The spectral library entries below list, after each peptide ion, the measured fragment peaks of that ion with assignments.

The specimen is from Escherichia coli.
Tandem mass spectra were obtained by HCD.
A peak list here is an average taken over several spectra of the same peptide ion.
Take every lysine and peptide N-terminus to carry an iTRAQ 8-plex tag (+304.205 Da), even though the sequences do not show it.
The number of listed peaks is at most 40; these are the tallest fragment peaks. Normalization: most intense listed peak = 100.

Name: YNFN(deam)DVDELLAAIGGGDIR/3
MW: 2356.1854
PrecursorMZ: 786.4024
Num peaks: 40
102.056 26 imm. E
110.072 46
136.076 15 imm. Y
166.103 19
169.134 18
175.016 60
175.120 49 y1
185.130 17 int(LA)
191.048 54
197.130 20
201.184 18
245.078 21 int(DE)
255.087 15
259.094 22
263.141 27
280.167 14
286.120 14
288.205 100 y2
298.178 15
304.133 19
305.211 14 tag ion
351.204 15
451.317 21
468.276 23 b1
517.278 14 y5
574.298 58 y6
582.316 18 b2
687.385 28 y7
758.420 28 y8
818.459 24
829.457 37 y9
931.543 29
959.431 24
1058.507 15 b6
1060.590 22
1173.541 18 b7
1197.650 20
1302.585 51 b8
1312.678 14
1415.669 18 b9
Match confidence: 95%

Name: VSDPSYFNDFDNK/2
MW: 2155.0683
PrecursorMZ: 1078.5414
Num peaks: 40
136.077 8 imm. Y
139.088 13
141.094 10
141.104 12
143.101 21
145.101 28
145.111 14
147.110 20
149.118 12
157.098 7
159.105 6
161.112 6
163.112 10
165.119 6
166.103 8
175.121 5
201.185 46
203.185 13
205.192 15
219.195 37
221.196 9
223.202 9
304.228 7
305.211 26 tag ion
323.224 6
330.148 7
376.288 12 a1
404.281 50 b1
451.319 23 y1
491.316 12 b2
565.363 32 y2
588.331 6 b3-H2O
606.343 100 b3
680.392 7 y3
827.463 12 y4
1246.528 8
1550.748 21 y10
1551.773 15 y10 iso1
1552.735 7
1851.850 7
Match confidence: 99%

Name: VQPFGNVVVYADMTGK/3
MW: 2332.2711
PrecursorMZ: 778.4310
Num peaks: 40
101.072 25 imm. Q
102.056 20
104.054 17 imm. M
110.072 100
136.077 94 imm. Y
139.088 25
141.104 28
143.101 31
145.101 35
145.111 20
147.110 32
149.118 21
155.083 17
157.098 19
163.099 18
166.103 36
175.120 25
201.185 87
203.185 26
205.192 32
219.195 80
221.196 21
223.203 29
249.054 26
259.095 24
305.212 41 tag ion
323.223 53
404.281 39 b1
418.297 22
440.283 17
451.319 72 y1
508.341 50 y2
523.804 76
532.342 76 b2
609.391 36 y3
740.429 17 y4
855.463 21 y5
947.529 48 b6
1046.599 37 b7
1145.673 24 b8
Match confidence: 99%

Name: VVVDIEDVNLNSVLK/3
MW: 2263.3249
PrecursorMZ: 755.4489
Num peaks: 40
102.056 9 imm. E
110.072 15
136.077 100
139.088 10
141.103 8
143.101 11
145.101 12
145.111 8
147.110 12
149.117 9
159.092 9
166.102 13
187.109 7
200.141 7
201.184 35
203.185 14
205.191 16
219.195 32
221.196 11
223.202 13
228.136 8
305.210 19 tag ion
323.221 11
404.280 27 b1
418.297 12
451.318 52 y1
503.349 20 b2
547.340 9
564.403 33 y2
566.342 11
602.419 12 b3
713.416 17
717.446 32 b4
750.515 7
830.529 12 b5
864.552 9 y5
959.575 7 b6
1074.603 28 b7
1125.559 17
1288.626 9
Match confidence: 99%